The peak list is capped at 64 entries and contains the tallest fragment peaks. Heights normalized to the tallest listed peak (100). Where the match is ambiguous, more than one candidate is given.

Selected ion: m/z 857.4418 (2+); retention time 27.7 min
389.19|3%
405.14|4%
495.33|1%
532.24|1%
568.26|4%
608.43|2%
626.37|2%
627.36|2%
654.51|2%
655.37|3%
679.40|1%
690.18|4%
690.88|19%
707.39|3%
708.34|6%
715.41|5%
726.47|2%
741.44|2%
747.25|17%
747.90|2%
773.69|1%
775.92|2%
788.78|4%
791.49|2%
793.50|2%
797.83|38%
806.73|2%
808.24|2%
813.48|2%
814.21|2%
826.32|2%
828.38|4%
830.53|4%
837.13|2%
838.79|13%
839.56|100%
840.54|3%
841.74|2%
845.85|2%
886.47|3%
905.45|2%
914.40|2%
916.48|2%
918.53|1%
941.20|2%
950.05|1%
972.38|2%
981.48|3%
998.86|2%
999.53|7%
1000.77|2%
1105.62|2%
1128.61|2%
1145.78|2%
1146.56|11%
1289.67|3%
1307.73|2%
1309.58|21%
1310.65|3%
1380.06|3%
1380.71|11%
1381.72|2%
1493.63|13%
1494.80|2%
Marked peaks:
m/z 405.14: y4
m/z 568.26: y5
m/z 715.41: y6
m/z 828.38: y7
m/z 389.19: b4
m/z 886.47: b9
m/z 999.53: b10
m/z 1146.56: b11
m/z 1309.58: b12
m/z 1380.71: b13
m/z 1493.63: b14
m/z 1307.73: y12-H2O
m/z 981.48: b10-H2O
m/z 1310.65: b12 13C
m/z 1381.72: b13 13C
m/z 1494.80: b14 13C
Assignment: MLGSPVDSVLFYAITT
Confidence in the match: 90%
Next best: none close
Modified residues: none | Elemental formula: C79H124N16O24S | Calculated monoisotopic mass: 1712.8695 Da | Precursor mass error: -0.3 ppm | Intensity explained: 26% | Backbone bonds with an ion: 7 of 15 | Protein: Catenin beta-1 (CTNNB1, P35222) | Taxon: Homo sapiens | Neutral mass: 1712.869 Da | Order taken from the database: M1-S4, P5-V9

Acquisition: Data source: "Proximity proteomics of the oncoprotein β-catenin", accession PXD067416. The sample analysed here came from Homo sapiens. Recorded for this sample: strain: HEK293T; material: cells, streptavidin pull-down of biotinylated proteins; genotype: BioID-CTNNB1 fusion, transient; treatment: biotin; dose: 50 µM biotin; time: 18 h biotin labelling; medium: DMEM with 10% fetal bovine serum. Proteins were digested with trypsin. Instrument: LTQ Orbitrap Velos, CID. Low-resolution MS/MS; allow 0.5 m/z on fragment masses.